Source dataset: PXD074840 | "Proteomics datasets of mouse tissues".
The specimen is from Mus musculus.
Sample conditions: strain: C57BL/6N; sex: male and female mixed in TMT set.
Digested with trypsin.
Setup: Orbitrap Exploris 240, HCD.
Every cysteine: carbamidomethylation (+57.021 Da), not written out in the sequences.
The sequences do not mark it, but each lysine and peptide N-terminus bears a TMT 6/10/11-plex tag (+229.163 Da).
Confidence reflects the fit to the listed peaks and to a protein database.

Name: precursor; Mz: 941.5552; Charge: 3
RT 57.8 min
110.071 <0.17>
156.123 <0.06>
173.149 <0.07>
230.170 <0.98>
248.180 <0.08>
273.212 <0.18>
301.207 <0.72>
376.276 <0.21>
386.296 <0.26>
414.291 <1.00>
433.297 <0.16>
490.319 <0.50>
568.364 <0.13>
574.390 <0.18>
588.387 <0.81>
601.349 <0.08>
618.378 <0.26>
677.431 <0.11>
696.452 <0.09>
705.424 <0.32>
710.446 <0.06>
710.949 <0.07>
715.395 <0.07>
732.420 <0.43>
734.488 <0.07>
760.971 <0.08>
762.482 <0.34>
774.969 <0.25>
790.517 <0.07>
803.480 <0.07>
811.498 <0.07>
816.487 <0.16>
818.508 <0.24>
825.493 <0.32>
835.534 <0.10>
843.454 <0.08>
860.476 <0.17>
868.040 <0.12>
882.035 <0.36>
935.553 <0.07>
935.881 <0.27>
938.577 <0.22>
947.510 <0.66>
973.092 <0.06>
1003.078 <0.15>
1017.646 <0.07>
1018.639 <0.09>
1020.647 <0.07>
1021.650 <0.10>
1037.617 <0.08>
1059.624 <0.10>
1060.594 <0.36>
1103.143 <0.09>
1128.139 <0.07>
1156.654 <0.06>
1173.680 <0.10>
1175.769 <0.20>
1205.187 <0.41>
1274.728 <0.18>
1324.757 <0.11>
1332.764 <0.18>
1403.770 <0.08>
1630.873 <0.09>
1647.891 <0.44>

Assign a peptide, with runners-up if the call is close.
1) ALPGHLKPFETLLSQNQGGK (99%)

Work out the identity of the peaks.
{"376.276": "y1 +K", "433.297": "y2 +G", "490.319": "y3 +G", "618.378": "y4 +Q", "732.420": "y5 +N", "860.476": "y6 +Q", "947.510": "y7 +S", "1060.594": "y8 +L", "1173.680": "y9 +L", "1274.728": "y10 +T", "1403.770": "y11 +E", "1647.891": "y13 +PF", "1003.078": "y14 2+ +K", "1059.624": "y15 2+ +L", "1128.139": "y16 2+ +H", "1156.654": "y17 2+ +G", "1205.187": "y18 2+ +P", "301.207": "b1 +A", "414.291": "b2 +L", "568.364": "b4 +PG", "705.424": "b5 +H", "818.508": "b6 +L", "1175.769": "b7 +K", "588.387": "b7 2+", "710.446": "b9 2+ +PF", "774.969": "b10 2+ +E", "825.493": "b11 2+ +T", "882.035": "b12 2+ +L", "938.577": "b13 2+ +L", "1103.143": "b16 2+ +SQN", "601.349": "y4-NH3", "715.395": "y5-NH3", "843.454": "y6-NH3", "1630.873": "y13-NH3", "816.487": "b11-H2O 2+", "973.092": "b14-H2O 2+", "1037.617": "b15-NH3 2+", "273.212": "a1", "386.296": "a2", "677.431": "a5", "790.517": "a6", "935.553": "precursor-H2O 3+", "935.881": "precursor-NH3 3+", "762.482": "int(PGHLK)", "110.071": "Imm-H", "230.170": "whole tag", "710.949": "b9 2+ 13C"}

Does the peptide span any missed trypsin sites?
No, none.

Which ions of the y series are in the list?
y1, y2, y3, y4, y5, y6, y7, y8, y9, y10, y11, y13, y14, y15, y16, y17 and y18.